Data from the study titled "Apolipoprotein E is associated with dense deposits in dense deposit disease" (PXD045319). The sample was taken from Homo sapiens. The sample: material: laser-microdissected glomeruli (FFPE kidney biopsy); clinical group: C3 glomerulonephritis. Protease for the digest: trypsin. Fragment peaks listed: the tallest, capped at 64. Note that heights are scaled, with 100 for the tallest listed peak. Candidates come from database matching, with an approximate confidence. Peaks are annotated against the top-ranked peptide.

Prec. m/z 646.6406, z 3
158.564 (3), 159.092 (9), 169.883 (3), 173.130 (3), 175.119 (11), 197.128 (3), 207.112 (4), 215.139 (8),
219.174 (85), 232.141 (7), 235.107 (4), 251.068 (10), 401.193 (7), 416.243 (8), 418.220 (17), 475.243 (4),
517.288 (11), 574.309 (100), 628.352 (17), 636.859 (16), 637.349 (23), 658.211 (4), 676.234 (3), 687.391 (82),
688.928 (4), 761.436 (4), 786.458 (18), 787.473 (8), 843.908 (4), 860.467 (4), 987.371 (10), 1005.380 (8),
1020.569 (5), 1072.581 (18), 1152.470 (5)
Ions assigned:
  574.309 y5
  687.391 y6
  786.458 y7
  418.220 y3
  517.288 y4
  175.119 y1
  987.371 b9-18
  159.092 imm W
  1005.380 b9
  401.193 y3-17
  232.141 y2
  1020.569 y9
  1152.470 b10
  207.112 int SF-28
  658.211 b6-18
  235.107 int SF
  676.234 b6
First choice: GVN[Deamidated]EC[Carbamidomethyl]DIESFVLGVWGR
P(correct): 90%
Modifications: deamidation on N3 and carbamidomethylation on C5
Chemical formula: C85H128N22O28S
Calculated monoisotopic mass: 1936.8989 Da
Share of listed intensity explained: 57%
Bonds covered: 10 of 16
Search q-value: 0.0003
Taxon: Homo sapiens
Precursor neutral mass: 1936.900 Da
Residues the ladder does not order: G1-D6, I7-E8